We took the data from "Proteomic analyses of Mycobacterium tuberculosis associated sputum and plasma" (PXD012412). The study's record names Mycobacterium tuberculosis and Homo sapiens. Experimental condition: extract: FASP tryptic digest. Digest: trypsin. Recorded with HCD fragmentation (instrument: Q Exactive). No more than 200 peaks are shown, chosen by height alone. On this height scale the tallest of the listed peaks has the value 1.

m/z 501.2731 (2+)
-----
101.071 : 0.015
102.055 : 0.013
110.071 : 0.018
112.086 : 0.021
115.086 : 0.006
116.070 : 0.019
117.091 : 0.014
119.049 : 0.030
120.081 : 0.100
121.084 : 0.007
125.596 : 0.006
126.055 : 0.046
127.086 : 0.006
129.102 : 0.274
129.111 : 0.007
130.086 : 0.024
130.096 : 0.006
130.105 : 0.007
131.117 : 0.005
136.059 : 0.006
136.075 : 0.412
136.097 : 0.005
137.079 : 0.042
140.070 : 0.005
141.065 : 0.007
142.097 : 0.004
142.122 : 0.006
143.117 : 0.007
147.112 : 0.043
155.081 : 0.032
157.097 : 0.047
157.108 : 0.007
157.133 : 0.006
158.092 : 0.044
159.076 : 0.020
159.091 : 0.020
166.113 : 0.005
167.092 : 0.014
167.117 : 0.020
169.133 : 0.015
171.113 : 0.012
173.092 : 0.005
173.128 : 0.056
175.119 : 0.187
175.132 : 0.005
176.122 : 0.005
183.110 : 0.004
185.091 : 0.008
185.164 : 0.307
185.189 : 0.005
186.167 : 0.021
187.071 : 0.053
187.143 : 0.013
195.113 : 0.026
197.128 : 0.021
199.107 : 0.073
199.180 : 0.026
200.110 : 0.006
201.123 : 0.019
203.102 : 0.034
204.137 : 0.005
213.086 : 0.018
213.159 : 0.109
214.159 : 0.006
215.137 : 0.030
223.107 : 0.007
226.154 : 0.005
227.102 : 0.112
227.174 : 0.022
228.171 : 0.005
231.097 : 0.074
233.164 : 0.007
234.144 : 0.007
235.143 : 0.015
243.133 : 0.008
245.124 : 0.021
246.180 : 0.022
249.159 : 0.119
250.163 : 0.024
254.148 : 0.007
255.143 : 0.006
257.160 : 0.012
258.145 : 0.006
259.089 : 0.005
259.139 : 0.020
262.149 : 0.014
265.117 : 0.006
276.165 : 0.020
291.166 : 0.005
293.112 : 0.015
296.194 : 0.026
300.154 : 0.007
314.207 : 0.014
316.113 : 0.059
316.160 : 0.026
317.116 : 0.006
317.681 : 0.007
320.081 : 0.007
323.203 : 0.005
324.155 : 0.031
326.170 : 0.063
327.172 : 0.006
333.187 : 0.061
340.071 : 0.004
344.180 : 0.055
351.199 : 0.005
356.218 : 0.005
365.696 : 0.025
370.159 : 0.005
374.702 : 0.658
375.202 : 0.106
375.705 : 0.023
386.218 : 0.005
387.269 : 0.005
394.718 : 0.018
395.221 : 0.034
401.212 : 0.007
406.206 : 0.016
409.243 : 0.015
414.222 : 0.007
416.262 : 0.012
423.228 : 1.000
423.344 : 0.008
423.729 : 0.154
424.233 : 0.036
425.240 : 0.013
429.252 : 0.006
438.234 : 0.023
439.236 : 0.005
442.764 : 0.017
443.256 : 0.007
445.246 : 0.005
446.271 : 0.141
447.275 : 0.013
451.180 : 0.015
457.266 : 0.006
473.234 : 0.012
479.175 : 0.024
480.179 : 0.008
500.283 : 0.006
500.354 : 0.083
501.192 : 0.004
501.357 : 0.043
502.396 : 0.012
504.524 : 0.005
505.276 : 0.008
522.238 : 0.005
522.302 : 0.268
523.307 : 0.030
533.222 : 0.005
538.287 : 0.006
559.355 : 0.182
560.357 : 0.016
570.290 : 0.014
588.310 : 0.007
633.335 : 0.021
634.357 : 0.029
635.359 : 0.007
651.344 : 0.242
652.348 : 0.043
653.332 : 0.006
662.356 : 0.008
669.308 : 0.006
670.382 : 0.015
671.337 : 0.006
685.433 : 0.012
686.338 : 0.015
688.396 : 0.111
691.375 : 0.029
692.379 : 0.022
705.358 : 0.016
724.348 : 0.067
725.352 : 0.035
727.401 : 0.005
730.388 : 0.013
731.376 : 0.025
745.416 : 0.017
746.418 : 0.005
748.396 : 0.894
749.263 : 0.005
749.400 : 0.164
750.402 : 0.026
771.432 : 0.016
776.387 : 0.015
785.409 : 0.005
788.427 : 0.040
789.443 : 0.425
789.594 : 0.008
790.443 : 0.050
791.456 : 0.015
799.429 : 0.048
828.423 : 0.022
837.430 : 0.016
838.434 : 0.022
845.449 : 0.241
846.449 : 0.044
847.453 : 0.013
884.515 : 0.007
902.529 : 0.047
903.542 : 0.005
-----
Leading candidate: GVPPEVFTR
Confidence in the match: 0.99
Monoisotopic mass: 1000.5342 Da | Error: -2.5 ppm | Matched intensity: 44% | Bond coverage: 6 of 8 | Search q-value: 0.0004 | Neutral mass: 1000.532 Da | Cleavage: one end was not made by the enzyme | Residues the ladder does not order: G1-V2, V6-F7
Peak identities:
  748.396 y6+
  374.702 y6++
  129.102 a2+
  522.302 y4+
  651.344 y5+
  845.449 y7+
  175.119 y1+
  749.400 y6+ 13C
  227.102 internal PE
  375.202 y6++ 13C
  120.081 Imm-F
  199.107 internal PE-CO
  326.170 internal PEV
  333.187 b4-H2O+
  157.097 b2+
  846.449 y7+ 13C
  158.092 y1-NH3+
  652.348 y5+ 13C
  324.155 internal PPE
  523.307 y4+ 13C
  195.113 internal PP
  750.402 y6+ 13C2
  731.376 y6-NH3+
  365.696 y6-H2O++
  375.705 y6++ 13C2
  828.423 y7-NH3+
  112.086 Imm-R-NH3
  633.335 y5-H2O+
  197.128 internal VP
  259.139 y2-NH3+
  276.165 y2+
  167.117 internal PP-CO
  406.206 y3-NH3+
  169.133 internal VP-CO
  570.290 internal PPEVF
  102.055 Imm-E
  847.453 y7+ 13C2
  730.388 y6-H2O+
  505.276 y4-NH3+
  157.108 y1-H2O+
  121.084 Imm-F 13C
  254.148 b3+
  414.222 y7-H2O++
  671.337 internal PPEVFT
  327.172 internal PEV 13C
  200.110 internal PE-CO 13C
  226.154 a3+
  176.122 y1+ 13C
  351.199 b4+